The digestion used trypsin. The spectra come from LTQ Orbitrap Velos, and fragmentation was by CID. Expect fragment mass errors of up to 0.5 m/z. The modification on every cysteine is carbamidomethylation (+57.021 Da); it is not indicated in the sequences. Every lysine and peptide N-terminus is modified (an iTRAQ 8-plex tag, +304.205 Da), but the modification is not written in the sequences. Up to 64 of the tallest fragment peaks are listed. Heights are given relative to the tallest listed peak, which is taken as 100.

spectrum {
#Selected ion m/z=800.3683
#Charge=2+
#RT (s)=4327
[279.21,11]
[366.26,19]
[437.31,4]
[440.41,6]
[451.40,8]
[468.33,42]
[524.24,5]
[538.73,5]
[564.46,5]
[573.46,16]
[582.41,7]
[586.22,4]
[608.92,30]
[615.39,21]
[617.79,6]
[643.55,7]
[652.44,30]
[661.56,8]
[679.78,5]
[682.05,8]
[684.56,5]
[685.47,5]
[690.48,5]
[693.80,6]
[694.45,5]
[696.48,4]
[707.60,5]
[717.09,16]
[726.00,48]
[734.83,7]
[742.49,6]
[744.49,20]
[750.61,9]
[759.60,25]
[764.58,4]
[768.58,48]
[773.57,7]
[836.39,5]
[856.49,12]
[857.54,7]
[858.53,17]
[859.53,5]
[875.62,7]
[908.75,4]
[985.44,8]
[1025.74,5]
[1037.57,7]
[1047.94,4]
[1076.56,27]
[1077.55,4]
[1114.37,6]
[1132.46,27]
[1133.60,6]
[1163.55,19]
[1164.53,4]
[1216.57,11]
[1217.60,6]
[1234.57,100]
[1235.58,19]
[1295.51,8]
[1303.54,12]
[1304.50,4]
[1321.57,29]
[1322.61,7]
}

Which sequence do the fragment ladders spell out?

Taking the precursor at m/z 800.3683 with its charge of 2+, we get a neutral mass of 1598.722 Da.

y ions: C-terminus first, starting mass water plus a proton (19.018):
y2 279.21: +260.19 = maybe E + M, or F + L/I, or L/I + M(+15.99), or P + Y; order not shown
y3 366.26: +87.05 = S
y4 437.31: +71.05 = A
y5 524.24: +86.93 = S
y 742.49: +218.25 = maybe A + F, or A + M(+15.99), or M + S; order not shown
y 856.49: +114.00 = N
y 985.44: +128.95 = E
y 1132.46: +147.02 = F
From the last y ion to the intact peptide (MH+): 467.27 = Y with the terminal +304.21

b-ion series, N-terminus onward, starting at 1.007 (a proton):
b1 468.33: +467.32 = Y with the terminal +304.21
b2 615.39: +147.06 = F
b3 744.49: +129.10 = E
b4 858.53: +114.04 = N
b 1076.56: +218.03 = maybe A + F, or A + M(+15.99), or M + S; order not shown
b 1163.55: +86.99 = S
b 1234.57: +71.02 = A
b 1321.57: +87.00 = S
Taking water and the last b ion from MH+ leaves 260.15 = maybe E + M, or F + L/I, or L/I + M(+15.99), or P + Y; order not shown

Together the steps give YFEN[218.03]SAS[260.19], with each open stretch written as its mass.

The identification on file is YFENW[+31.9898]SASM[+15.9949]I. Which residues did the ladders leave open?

218.03: W[+31.9898], 218.069 by calculation
260.19: M[+15.9949]I, 260.119 by calculation
The peptide's calculated mass is 1598.723 Da.

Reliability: good
Fragment annotation: [(279.21, "y2"), (366.26, "y3"), (437.31, "y4"), (524.24, "y5"), (742.49, "y6"), (856.49, "y7"), (985.44, "y8"), (1132.46, "y9"), (468.33, "b1"), (615.39, "b2"), (744.49, "b3"), (858.53, "b4"), (1076.56, "b5"), (1163.55, "b6"), (1234.57, "b7"), (1321.57, "b8"), (1216.57, "b7-H2O"), (440.41, "a1"), (857.54, "y7 M+1"), (859.53, "b4 M+1"), (1077.55, "b5 M+1"), (1133.60, "y9 M+1"), (1164.53, "b6 M+1"), (1235.58, "b7 M+1"), (1322.61, "b8 M+1")]